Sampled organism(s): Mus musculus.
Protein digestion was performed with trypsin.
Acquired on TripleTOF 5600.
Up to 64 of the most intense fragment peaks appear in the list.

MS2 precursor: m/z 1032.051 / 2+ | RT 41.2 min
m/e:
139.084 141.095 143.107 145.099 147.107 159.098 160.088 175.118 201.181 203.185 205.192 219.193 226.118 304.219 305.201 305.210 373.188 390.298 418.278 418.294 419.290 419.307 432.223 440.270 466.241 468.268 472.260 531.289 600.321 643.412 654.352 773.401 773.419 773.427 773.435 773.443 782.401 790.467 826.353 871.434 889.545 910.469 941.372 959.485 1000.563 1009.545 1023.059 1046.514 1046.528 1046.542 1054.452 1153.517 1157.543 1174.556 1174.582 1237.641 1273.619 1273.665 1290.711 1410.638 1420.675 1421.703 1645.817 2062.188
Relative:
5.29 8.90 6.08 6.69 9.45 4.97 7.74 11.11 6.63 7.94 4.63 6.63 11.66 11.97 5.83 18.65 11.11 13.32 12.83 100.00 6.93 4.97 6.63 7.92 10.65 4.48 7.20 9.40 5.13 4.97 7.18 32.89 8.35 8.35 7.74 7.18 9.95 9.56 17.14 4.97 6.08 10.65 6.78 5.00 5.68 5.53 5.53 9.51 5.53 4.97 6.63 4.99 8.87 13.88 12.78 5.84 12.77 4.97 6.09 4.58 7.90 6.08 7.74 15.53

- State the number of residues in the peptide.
  It has 15 residues.

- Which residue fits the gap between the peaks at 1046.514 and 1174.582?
  Between the peaks lies a gap of 128.068, matching glutamine (Q), for which the residue mass is 128.059.

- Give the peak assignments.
  175.118 y1, 432.223 y3, 531.289 y4, 773.419 y6, 959.485 y8, 1046.514 y9, 1174.582 y10, 1273.619 y11, 1645.817 y14, 418.294 b1, 643.412 b3, 790.467 b4, 889.545 b5, 1290.711 b9, 1157.543 y10-NH3, 773.443 b4-NH3, 1000.563 b6-NH3, 1273.665 b9-NH3, 390.298 a1, 1023.059 precursor-H2O²⁺, 226.118 internal PQ, 373.188 internal PQF, 305.210 cleaved tag

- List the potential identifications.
  (+304.21)-LPQFVQSADLEVQER
Estimated probability: 0.99

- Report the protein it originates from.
  AP-3 complex subunit delta-1 (Ap3d1, O54774), residues 557 to 571.

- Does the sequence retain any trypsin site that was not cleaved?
  It has none.

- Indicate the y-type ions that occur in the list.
  y1, y3, y4, y6, y8, y9, y10, y11 and y14.